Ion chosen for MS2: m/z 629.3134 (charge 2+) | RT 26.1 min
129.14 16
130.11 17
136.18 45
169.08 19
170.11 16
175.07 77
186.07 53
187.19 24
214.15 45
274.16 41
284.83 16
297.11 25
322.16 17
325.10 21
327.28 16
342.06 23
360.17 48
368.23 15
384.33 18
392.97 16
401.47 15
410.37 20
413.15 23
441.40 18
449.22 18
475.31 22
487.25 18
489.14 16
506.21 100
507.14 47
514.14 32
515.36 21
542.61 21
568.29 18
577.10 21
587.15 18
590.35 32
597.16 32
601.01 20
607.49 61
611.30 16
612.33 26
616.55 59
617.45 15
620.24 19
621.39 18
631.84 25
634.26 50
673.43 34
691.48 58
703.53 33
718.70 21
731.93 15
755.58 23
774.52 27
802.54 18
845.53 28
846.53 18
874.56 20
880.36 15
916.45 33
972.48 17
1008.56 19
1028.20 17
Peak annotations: 175.07: y1 | 360.17: y3 | 475.31: y4 | 590.35: y5 | 703.53: y6 | 774.52: y7 | 845.53: y8 | 916.45: y9 | 214.15: b2 | 413.15: b4 | 325.10: b3-NH3 | 880.36: b9-H2O | 1008.56: b10-H2O | 186.07: a2 | 620.24: precursor-H2O^2 | 846.53: y8 iso1
Best hit: NVQAAALDN[Deamidated]QGR, probable, 95%
Modified residues: deamidation on N9 | Calculated mass: 1256.6109 Da | Mass error: +1.0 ppm | Intensity explained: 29% | Bonds covered: 9 of 11 | Neutral mass: 1256.612 Da | Residues the ladder does not order: N1-V2, Q10-G11

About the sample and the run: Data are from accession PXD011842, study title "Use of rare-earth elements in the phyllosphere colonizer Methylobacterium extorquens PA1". The sample was prepared from Methylorubrum extorquens PA1. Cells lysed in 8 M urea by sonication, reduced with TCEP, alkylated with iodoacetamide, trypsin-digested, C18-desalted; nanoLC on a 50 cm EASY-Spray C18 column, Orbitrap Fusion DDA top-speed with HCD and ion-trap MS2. Recorded for this sample: strain: PA1; material: bacterial cells. The enzyme used for digestion was trypsin. Precursors were fragmented using HCD; instrument: Orbitrap Fusion. Expect fragment mass errors of up to 0.5 m/z.